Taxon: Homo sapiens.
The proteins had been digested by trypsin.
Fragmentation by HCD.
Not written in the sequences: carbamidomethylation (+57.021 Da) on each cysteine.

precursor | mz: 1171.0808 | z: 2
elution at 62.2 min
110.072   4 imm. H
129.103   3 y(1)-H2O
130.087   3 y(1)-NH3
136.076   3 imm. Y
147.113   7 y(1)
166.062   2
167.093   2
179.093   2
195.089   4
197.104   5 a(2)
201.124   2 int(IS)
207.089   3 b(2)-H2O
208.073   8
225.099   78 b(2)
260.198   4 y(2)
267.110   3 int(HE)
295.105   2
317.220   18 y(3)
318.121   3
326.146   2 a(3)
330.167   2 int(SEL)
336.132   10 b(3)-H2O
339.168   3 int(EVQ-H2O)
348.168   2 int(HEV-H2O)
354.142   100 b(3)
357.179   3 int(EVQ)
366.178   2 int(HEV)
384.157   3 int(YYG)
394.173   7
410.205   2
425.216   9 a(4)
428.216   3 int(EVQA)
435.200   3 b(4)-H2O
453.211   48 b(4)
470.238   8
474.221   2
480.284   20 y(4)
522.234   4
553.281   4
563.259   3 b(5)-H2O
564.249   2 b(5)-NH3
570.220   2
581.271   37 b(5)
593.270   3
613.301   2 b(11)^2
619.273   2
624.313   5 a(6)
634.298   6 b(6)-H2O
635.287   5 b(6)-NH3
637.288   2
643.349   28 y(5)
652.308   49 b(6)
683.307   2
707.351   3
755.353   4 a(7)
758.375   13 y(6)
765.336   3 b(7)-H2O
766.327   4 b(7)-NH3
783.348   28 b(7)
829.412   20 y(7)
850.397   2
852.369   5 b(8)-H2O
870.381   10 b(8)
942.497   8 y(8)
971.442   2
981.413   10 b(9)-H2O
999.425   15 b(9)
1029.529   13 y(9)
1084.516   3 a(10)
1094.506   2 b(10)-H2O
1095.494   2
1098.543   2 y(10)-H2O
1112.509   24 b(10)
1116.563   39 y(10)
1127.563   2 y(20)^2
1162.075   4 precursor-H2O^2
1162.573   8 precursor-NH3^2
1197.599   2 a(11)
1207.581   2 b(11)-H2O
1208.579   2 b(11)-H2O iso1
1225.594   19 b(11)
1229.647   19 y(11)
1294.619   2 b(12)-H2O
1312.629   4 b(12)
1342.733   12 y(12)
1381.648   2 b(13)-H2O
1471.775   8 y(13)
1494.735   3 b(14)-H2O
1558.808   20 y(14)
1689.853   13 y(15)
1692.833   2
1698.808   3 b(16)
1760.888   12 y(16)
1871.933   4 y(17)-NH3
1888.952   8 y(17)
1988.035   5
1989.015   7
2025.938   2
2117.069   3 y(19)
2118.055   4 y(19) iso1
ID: SHEVQAMSELISSIADYYGIK 0.99
Modifications: none | Precursor error: +7.0 ppm | Matched intensity: 91% | Taxon: Homo sapiens | Observed mass: 2340.147 Da | Residues whose order the peaks leave open: none